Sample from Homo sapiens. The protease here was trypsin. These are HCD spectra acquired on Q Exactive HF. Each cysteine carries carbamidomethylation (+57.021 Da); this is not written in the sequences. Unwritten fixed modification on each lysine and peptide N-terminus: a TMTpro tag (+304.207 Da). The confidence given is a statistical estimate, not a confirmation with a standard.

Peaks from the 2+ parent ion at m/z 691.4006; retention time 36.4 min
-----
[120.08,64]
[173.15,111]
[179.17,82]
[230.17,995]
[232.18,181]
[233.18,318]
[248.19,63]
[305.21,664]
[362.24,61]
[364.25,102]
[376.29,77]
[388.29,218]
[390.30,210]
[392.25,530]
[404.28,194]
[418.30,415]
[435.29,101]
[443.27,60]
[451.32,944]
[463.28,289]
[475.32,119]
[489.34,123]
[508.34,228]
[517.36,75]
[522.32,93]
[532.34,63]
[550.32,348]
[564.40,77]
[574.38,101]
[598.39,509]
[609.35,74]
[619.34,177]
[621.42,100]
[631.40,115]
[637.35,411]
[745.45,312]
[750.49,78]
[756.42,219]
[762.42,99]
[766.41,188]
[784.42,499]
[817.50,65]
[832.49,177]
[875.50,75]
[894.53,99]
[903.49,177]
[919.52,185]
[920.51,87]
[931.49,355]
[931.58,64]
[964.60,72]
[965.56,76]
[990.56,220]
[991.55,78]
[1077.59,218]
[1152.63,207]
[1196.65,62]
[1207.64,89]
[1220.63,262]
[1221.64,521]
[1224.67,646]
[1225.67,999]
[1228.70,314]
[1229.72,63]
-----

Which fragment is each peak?
451.32 y1 +K | 598.39 y2 +F | 745.45 y3 +F | 832.49 y4 +S | 919.52 y5 +S | 990.56 y6 +A | 392.25 b1 +S | 463.28 b2 +A | 550.32 b3 +S | 637.35 b4 +S | 784.42 b5 +F | 931.49 b6 +F | 619.34 b4-H2O | 766.41 b5-H2O | 364.25 a1 | 435.29 a2 | 522.32 a3 | 756.42 a5 | 903.49 a6 | 120.08 immonium F | 305.21 cleaved tag

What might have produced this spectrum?
SASSFFK
Reliability: secure, 99%

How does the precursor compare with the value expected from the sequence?
The computed m/z is 691.4022; the error is therefore -2.3 ppm.